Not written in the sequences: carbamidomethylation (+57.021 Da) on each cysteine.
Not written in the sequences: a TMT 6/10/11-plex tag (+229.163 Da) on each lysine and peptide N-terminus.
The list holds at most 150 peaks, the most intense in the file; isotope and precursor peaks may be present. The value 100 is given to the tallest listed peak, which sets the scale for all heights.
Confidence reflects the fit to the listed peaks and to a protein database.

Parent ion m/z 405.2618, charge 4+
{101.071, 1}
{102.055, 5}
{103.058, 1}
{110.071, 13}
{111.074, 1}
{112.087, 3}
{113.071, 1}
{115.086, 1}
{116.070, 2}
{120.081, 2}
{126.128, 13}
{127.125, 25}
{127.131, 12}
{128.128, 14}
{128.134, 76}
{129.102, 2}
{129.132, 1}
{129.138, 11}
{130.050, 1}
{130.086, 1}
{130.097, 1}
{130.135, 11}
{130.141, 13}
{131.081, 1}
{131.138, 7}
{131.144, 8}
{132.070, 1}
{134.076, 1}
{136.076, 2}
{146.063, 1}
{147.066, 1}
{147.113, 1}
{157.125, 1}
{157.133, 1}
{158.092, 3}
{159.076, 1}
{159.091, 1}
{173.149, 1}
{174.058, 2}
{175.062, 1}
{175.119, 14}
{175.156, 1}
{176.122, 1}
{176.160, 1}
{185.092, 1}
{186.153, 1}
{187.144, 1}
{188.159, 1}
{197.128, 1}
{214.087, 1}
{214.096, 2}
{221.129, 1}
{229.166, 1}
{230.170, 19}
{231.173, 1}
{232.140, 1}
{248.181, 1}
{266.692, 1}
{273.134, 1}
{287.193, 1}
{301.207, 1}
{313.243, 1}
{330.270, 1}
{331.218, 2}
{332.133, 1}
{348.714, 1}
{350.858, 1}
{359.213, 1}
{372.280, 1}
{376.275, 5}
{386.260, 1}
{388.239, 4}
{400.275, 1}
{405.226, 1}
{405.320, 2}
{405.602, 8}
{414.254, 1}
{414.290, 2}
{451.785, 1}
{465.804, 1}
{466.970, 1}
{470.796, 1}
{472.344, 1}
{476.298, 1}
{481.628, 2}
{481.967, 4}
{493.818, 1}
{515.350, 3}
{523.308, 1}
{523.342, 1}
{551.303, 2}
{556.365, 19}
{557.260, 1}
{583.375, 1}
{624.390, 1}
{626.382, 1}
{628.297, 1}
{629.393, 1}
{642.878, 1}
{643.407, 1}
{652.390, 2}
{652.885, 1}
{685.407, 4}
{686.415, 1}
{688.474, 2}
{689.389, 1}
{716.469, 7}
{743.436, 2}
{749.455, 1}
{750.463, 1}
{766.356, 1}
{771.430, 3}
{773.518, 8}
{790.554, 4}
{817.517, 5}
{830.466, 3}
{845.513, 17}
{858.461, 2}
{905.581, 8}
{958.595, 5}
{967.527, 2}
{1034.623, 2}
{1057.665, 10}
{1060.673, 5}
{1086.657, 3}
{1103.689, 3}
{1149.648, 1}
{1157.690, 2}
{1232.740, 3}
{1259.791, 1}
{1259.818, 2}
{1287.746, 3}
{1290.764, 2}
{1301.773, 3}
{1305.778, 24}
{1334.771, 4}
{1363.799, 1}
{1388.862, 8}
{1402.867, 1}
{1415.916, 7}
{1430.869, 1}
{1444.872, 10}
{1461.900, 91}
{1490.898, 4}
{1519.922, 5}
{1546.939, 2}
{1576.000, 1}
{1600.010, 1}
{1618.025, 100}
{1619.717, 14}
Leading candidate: EKELQKR - 90%
PTMs: only the fixed ones
Theoretical neutral mass: 1617.0182 Da
Explained intensity: 53%
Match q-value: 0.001
Taxon: Homo sapiens
Neutral mass: 1617.018 Da
Peak labels:
immonium Q	101.071
immonium E	102.055
immonium E isotope	103.058
immonium R-NH3	112.087
reporter	126.128
reporter	127.125
reporter	127.131
reporter	128.128
reporter	128.134
reporter	129.132
reporter	129.138
reporter	130.135
reporter	130.141
reporter	131.138
reporter	131.144
y1-NH3	158.092
y1	175.119
y1 isotope	176.122
intact tag	230.170
intact tag isotope	231.173
y2(2+)	266.692
a1	331.218
b1	359.213
b3-H2O(2+)	414.254
y5(2+)	451.785
b4-H2O(2+)	470.796
y2-NH3	515.350
y3-NH3	643.407
a2	688.474
b2	716.469
y4	773.518
a3	817.517
b3	845.513
b4	958.595
b5	1086.657
y6	1259.818
parent	1618.025

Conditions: Biological source: Homo sapiens. The sample: material: esophageal biopsy; multiplexed: Barrett's esophagus, paired adjacent normal and non-Barrett's control biopsies. Enzymatic digestion was performed using trypsin. Source instrument: Q Exactive HF-X. Note that fragments of known charge are reported as if singly charged.